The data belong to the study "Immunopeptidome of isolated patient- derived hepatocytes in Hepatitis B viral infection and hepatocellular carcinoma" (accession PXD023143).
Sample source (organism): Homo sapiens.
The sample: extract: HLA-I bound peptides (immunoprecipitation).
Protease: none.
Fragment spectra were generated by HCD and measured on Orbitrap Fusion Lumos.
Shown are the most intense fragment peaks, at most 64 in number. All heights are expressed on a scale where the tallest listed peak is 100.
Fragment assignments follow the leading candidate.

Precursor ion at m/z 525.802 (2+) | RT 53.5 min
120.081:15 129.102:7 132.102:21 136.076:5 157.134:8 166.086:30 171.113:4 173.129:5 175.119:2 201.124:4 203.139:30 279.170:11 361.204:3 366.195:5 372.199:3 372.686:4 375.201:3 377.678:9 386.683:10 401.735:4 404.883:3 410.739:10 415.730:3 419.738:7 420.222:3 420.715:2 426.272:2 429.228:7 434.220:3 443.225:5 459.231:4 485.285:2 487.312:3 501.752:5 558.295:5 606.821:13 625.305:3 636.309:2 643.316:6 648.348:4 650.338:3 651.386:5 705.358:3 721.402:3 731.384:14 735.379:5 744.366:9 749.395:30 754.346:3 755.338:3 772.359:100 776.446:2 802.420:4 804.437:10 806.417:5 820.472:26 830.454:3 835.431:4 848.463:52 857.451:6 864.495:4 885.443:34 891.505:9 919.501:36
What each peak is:
132.10,y1 +I
203.14,y2 +A
485.29,b4
648.35,b5 +Y
749.40,b6 +T
375.20,b6^2+
848.46,b7 +V
919.50,b8 +A
731.38,b6-H2O
366.20,b6-H2O^2+
830.45,b7-H2O
415.73,b7-H2O^2+
721.40,a6
820.47,a7
891.51,a8
136.08,Y immonium
Proposed peptides: {"LQRSYTVAI": 0.99}
PTMs: none
Monoisotopic mass: 1049.5869 Da
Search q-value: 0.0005
From protein: Complement C3 (C3, P01024)
Position in protein: 1183-1191
Neutral mass: 1049.589 Da
Order not fixed by the main ion series: L1-S4
Looks chimeric with: SQRSPSELF, charge 2, m/z 525.77; its peaks: y1 166.09, y2 279.17, b3 372.20, b4 459.23, b6 643.32, b7 772.36, y7 835.43, b8 885.44